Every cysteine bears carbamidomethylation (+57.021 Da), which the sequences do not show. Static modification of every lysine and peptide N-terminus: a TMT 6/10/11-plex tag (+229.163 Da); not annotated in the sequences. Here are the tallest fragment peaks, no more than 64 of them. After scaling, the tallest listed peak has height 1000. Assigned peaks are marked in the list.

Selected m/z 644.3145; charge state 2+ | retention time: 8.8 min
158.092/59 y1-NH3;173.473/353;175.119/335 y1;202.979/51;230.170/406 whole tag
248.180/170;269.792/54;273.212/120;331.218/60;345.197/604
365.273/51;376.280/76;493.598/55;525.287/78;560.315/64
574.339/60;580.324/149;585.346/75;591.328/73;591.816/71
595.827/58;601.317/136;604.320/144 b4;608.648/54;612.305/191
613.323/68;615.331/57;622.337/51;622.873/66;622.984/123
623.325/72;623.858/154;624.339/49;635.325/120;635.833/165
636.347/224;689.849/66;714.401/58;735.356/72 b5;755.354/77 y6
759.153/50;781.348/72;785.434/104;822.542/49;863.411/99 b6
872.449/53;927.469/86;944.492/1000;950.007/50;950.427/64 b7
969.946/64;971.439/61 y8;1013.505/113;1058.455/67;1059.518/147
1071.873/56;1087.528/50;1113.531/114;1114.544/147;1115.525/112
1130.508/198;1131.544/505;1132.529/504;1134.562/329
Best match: SSEAMQSYR - 90%
Elemental formula: C50[13C]4H87N14[15N]O19S
Mass error: +1.3 ppm
Intensity explained: 15%
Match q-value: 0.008
Precursor neutral mass: 1286.614 Da

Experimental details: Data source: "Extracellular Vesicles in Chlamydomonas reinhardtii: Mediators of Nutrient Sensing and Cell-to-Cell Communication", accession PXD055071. The sample was taken from Chlamydomonas reinhardtii. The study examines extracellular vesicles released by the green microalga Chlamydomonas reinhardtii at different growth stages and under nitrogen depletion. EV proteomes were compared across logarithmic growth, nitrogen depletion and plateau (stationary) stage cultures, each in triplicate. The sample: material: extracellular vesicles from culture medium. Proteins were subjected to digestion with trypsin. Fragmentation was carried out by HCD, with Orbitrap Fusion as the instrument.